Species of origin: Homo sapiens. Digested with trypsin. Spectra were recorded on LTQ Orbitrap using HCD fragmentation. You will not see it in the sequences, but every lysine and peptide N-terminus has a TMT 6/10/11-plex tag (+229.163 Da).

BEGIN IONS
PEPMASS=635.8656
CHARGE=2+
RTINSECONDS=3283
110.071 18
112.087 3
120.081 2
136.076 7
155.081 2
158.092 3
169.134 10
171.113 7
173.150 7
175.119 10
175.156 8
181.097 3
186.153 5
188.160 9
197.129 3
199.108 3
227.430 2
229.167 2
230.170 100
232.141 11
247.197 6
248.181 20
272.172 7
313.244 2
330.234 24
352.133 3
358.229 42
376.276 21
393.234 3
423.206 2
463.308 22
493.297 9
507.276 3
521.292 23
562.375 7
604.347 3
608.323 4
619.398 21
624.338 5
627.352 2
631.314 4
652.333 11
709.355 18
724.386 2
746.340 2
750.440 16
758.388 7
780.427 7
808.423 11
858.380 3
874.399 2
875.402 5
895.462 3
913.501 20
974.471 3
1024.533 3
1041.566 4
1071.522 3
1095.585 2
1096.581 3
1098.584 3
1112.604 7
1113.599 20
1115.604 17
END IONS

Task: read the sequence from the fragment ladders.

The precursor has m/z 635.8656 and charge 2+, which gives a neutral mass of 1269.717 Da.

y ladder from the C-terminus, baseline water + proton = 19.018:
y1 376.276: +357.258 = K(+229.16)
y2 463.308: +87.032 = S
y3 562.375: +99.067 = V
y4 619.398: +57.023 = G
y5 750.440: +131.042 = M
y6 913.501: +163.061 = Y
From the last y ion to the whole peptide (MH+): 357.22 = Q with the terminal +229.16

The b series goes from the N-terminus, and its starting value is a proton (1.007):
b1 358.229: +357.222 = Q with the terminal +229.16
b2 521.292: +163.063 = Y
b3 652.333: +131.041 = M
b4 709.355: +57.022 = G
b5 808.423: +99.068 = V
b6 895.462: +87.039 = S
How far from the last b ion to MH+ minus water? 357.25 = K(+229.16)

The peptide matched here is QYMGVSK; its mass is calculated as 1269.716 Da.

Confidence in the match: 0.99
Peak identities: immonium Y = 136.076 | cleaved tag = 230.170 | a1 = 330.234 | internal-YMG = 352.133 | b1 = 358.229 | y1 = 376.276 | y2 = 463.308 | a2 = 493.297 | b2 = 521.292 | y3 = 562.375 | y4 = 619.398 | a3 = 624.338 | p-NH3^2+ = 627.352 | b3 = 652.333 | b4 = 709.355 | y5 = 750.440 | a5 = 780.427 | b5 = 808.423 | b6 = 895.462 | y6 = 913.501